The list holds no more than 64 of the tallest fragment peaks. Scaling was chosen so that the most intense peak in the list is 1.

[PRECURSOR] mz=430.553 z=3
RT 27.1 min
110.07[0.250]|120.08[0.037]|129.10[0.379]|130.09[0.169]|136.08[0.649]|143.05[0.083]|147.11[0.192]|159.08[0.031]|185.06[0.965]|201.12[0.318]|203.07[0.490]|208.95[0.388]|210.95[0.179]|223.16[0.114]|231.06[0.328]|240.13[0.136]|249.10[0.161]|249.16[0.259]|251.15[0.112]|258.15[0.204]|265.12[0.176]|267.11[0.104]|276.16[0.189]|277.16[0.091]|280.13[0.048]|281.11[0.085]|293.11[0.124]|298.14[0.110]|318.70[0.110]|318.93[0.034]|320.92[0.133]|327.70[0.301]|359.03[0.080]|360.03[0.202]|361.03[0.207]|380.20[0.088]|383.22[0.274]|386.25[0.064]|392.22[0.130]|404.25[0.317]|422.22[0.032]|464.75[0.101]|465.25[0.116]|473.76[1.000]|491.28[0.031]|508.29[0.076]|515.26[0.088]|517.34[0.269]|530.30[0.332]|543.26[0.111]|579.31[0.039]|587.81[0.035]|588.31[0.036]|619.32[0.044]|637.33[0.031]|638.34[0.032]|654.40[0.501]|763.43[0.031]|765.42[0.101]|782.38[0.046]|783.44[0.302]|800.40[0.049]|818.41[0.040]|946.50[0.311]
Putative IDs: {"DDIYEHIKEK": "99%"}
PTMs: none; Formula: C57H88N14O20; Theoretical neutral mass: 1288.6299 Da; Explained intensity: 71%; Backbone bonds with an ion: 9 of 9; Organism: Homo sapiens; Precursor neutral mass: 1288.637 Da; Stretches of unproven order: none
Ion assignments:
110.07[0.250] Imm-H|120.08[0.037] unknown|129.10[0.379] y1-H2O|130.09[0.169] y1-NH3|136.08[0.649] Imm-Y|143.05[0.083] unknown|147.11[0.192] y1|159.08[0.031] unknown|185.06[0.965] unknown|201.12[0.318] unknown|203.07[0.490] a2|208.95[0.388] unknown|210.95[0.179] unknown|223.16[0.114] int(HI-CO)|231.06[0.328] b2|240.13[0.136] unknown|249.10[0.161] int(EH-H2O)|249.16[0.259] int(IY-CO)|251.15[0.112] int(HI)|258.15[0.204] y2-H2O|265.12[0.176] int(YE-CO)|267.11[0.104] int(EH)|276.16[0.189] y2|277.16[0.091] int(IY)|280.13[0.048] unknown|281.11[0.085] unknown|293.11[0.124] int(YE)|298.14[0.110] unknown|318.70[0.110] y5-H2O 2+|318.93[0.034] unknown|320.92[0.133] unknown|327.70[0.301] y5 2+|359.03[0.080] unknown|360.03[0.202] unknown|361.03[0.207] unknown|380.20[0.088] int(EHI)|383.22[0.274] y6-H2O 2+|386.25[0.064] y3-H2O|392.22[0.130] y6 2+|404.25[0.317] y3|422.22[0.032] unknown|464.75[0.101] y7-H2O 2+|465.25[0.116] y7-NH3 2+|473.76[1.000] y7 2+|491.28[0.031] unknown|508.29[0.076] int(EHIK)|515.26[0.088] unknown|517.34[0.269] y4|530.30[0.332] y8 2+|543.26[0.111] int(IYEH)|579.31[0.039] y9-NH3 2+|587.81[0.035] y9 2+|588.31[0.036] y9 2+ M+1|619.32[0.044] unknown|637.33[0.031] unknown|638.34[0.032] unknown|654.40[0.501] y5|763.43[0.031] unknown|765.42[0.101] y6-H2O|782.38[0.046] unknown|783.44[0.302] y6|800.40[0.049] unknown|818.41[0.040] unknown|946.50[0.311] y7

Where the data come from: Material from Homo sapiens was analysed. Digest: trypsin. Precursor fragmentation: HCD.